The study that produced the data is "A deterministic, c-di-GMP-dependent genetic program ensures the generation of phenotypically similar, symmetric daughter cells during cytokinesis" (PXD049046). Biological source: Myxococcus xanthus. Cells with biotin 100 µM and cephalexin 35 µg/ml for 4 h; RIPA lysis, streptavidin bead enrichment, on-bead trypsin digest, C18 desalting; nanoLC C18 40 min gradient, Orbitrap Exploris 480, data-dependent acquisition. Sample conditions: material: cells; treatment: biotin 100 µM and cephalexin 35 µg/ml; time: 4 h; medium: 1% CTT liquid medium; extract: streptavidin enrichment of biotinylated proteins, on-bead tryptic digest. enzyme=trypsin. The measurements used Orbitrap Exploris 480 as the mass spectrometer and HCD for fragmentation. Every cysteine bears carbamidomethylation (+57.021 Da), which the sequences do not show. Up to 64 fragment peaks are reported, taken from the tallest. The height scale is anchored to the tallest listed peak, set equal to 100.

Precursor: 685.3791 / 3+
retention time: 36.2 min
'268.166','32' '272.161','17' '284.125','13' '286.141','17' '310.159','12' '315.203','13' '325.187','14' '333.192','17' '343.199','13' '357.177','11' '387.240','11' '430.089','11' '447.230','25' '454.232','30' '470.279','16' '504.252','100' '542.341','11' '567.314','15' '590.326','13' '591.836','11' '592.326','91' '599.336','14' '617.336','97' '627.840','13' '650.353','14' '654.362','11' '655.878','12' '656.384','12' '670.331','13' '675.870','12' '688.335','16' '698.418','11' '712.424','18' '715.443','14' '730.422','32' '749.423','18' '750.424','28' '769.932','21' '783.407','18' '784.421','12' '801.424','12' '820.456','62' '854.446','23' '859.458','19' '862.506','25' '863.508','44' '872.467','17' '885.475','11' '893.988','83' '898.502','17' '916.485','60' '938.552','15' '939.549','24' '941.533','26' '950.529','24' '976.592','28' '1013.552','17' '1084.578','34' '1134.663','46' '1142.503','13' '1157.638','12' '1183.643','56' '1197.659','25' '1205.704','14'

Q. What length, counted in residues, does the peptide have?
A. 19 residues long.

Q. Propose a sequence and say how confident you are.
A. GPIFTDLLLADEINRAPAK
Est. probability: 0.99

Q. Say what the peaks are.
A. 268.166: b3+, 315.203: y3+, 357.177: internal EIN, 542.341: y5+, 590.326: y11-H2O++, 599.336: y11++, 655.878: y12++, 656.384: y6+, 712.424: y13++, 769.932: y14++, 820.456: y15++, 885.475: y16-NH3++, 893.988: y16++, 941.533: y17-H2O++, 950.529: y17++, 1084.578: y10+, 1197.659: y11+
Probable second peptide in the scan: TVAAMDVLAPGIGEIIGGSQR/3 at m/z 685.70, with 272.161: b3+, 343.199: b4+, 447.230: y4+, 504.252: y5+, 617.336: y6+, 688.335: b7+, 730.422: y7+, 801.424: b8+, 916.485: y9+, 1183.643: y12+